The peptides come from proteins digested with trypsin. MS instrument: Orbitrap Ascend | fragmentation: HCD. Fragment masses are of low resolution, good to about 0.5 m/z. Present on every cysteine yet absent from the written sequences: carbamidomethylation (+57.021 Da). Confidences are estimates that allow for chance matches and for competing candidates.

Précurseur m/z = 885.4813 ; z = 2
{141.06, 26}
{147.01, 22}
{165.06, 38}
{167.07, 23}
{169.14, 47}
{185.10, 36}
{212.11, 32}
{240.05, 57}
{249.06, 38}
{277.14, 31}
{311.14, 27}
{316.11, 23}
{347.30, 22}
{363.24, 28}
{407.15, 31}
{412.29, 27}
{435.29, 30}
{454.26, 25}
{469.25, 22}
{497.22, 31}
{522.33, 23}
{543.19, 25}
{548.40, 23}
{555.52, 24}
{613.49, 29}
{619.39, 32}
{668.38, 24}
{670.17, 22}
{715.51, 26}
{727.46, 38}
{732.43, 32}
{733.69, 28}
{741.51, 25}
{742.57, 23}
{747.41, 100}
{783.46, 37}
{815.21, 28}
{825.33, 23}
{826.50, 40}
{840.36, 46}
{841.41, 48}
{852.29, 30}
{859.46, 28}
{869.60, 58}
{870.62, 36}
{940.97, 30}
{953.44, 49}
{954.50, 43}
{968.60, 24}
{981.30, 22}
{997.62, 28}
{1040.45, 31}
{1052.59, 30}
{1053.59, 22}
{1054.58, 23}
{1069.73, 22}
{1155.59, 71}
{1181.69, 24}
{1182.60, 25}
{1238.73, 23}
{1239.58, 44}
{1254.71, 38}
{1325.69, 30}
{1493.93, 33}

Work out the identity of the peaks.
{"212.11": "y2", "412.29": "y4", "543.19": "y5", "727.46": "y7", "826.50": "y8", "1040.45": "y10", "1155.59": "y11", "1254.71": "y12", "1325.69": "y13", "1493.93": "y15", "747.41": "y15^2", "277.14": "b2", "249.06": "a2"}

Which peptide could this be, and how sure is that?
- LYPAAVDTIVAIMAEGK(+8.01): 0.99

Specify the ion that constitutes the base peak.
m/z: 747.41 | Ion: y15^2 | Description: the last 15 residues (PAAVDTIVAIMAEGK), charge 2+

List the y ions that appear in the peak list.
y2, y4, y5, y7, y8, y10, y11, y12, y13 and y15.

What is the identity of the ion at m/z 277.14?
The ion at m/z 277.14 is b2, corresponding to the first 2 residues (LY), charge 1+.

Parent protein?
Malignant T-cell-amplified sequence 1 (MCTS1, Q9ULC4), residues 123 to 139.